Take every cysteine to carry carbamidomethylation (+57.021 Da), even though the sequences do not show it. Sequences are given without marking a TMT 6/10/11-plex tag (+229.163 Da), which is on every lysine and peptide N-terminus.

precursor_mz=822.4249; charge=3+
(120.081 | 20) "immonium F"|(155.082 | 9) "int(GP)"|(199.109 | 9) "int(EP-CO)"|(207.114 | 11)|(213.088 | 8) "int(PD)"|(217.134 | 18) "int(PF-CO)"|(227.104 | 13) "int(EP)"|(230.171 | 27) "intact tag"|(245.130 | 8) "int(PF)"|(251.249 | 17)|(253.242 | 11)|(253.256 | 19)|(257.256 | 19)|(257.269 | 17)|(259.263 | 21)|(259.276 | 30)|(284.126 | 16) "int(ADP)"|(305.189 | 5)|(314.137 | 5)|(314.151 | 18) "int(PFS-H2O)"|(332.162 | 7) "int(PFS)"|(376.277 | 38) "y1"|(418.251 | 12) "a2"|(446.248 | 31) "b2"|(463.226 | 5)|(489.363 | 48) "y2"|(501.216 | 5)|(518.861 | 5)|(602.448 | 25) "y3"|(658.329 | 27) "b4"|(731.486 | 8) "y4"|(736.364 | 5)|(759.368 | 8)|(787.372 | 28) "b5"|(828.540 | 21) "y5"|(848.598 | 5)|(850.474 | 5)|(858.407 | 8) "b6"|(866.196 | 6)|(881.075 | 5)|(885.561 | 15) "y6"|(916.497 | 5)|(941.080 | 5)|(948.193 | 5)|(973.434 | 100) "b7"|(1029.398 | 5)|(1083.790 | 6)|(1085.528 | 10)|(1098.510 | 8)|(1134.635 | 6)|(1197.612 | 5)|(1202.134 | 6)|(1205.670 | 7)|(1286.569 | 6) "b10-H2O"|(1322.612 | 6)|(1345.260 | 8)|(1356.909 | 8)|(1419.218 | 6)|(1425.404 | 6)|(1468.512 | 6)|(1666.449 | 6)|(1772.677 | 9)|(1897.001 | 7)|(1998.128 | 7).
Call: SEPDEADPFSFEGPEIIK
Certainty: high
Calculated monoisotopic mass: 2464.2415 Da
Mass error: +4.6 ppm
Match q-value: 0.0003
Neutral mass: 2464.253 Da
Order not shown by the fragments: S1-E2, P3-D4, P8-E12

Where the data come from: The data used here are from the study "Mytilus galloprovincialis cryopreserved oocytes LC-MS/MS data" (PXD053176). Organism: Mytilus galloprovincialis. Recorded for this sample: material: oocytes; multiplexed conditions: seawater control, DMSO 1.5 M, ethylene glycol 1.5 M, each cryoprotectant with flash freezing or monitored slow freezing; fraction: 3. The protease used was trypsin. Source instrument: LTQ Orbitrap Elite.